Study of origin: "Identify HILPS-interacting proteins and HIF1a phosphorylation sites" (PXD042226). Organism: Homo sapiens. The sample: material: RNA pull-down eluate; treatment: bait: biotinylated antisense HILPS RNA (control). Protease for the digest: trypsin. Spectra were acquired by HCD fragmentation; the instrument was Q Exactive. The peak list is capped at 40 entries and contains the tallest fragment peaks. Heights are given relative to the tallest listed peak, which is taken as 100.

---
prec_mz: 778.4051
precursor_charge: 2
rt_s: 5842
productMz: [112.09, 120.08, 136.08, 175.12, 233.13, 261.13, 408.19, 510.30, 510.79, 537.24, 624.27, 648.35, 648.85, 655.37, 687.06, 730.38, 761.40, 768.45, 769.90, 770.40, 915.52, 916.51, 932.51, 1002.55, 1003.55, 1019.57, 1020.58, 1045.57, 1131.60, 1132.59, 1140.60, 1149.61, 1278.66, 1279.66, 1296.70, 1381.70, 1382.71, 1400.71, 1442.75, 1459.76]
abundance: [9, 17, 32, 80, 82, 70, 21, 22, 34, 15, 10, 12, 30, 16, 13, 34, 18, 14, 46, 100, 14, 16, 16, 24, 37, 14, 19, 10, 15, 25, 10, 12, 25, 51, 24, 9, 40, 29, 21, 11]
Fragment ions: 175.12 is y1; 1019.57 is y8; 648.35 is y10++; 261.13 is b2; 408.19 is b3; 537.24 is b4; 624.27 is b5; 1381.70 is b11; 655.37 is y5-NH3; 768.45 is y6-NH3; 915.52 is y7-NH3; 1002.55 is y8-NH3; 1131.60 is y9-NH3; 1278.66 is y10-NH3; 233.13 is a2; 769.90 is precursor-NH3++; 112.09 is R-NH3 immonium; 120.08 is F immonium; 136.08 is Y immonium
Assignment: PYFESFINNLRR, strong, 90%
Modified residues: none | Calculated mass: 1554.7943 Da | Error: +0.9 ppm | Matched intensity: 48% | From protein: Keratin, type II cytoskeletal 1 (KRT1, P04264) | Location: 229-240 | Organism: Homo sapiens | Observed mass: 1554.796 Da | Cleavage: one end was not made by the enzyme